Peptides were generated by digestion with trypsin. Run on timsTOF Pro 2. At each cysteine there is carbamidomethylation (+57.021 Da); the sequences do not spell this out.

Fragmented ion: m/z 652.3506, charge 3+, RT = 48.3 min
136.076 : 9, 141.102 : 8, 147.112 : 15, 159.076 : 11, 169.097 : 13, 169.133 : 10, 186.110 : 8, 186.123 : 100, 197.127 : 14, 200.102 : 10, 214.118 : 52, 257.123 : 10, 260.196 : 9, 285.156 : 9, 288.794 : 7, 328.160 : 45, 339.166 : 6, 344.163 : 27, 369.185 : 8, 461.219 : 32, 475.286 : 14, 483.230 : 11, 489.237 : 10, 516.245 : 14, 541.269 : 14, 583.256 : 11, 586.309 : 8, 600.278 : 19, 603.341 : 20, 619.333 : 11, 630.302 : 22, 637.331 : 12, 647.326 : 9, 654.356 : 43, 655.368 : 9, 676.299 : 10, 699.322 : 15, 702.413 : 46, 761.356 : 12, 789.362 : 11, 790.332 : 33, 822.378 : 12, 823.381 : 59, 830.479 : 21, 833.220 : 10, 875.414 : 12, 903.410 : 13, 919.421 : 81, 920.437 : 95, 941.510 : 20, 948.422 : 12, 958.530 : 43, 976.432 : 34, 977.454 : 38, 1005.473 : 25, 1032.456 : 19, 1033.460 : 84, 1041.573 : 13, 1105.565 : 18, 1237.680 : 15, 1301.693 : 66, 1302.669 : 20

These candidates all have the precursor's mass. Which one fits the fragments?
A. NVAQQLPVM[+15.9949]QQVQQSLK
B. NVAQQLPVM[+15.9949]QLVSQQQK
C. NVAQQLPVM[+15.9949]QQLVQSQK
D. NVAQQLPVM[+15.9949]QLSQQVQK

Candidate A. Compare the matched b and y ions: 13 for A, 9 for B, 10 for C and 9 for D.

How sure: 99%
Fragment matches: y1 at 147.112 | a2 at 186.123 | b2 at 214.118 | y2 at 260.196 | b3 at 285.156 | internal AQQ at 328.160 | internal PVM[+15.9949] at 344.163 | y4 at 475.286 | b5 at 541.269 | internal PVM[+15.9949]QQ at 600.278 | y5 at 603.341 | b6-NH3 at 637.331 | b6 at 654.356 | y6 at 702.413 | y7 at 830.479 | y8-NH3 at 941.510 | y8 at 958.530 | y9-CH4SO at 1041.573 | y9 at 1105.565 | y11-CH4SO at 1237.680 | y11 at 1301.693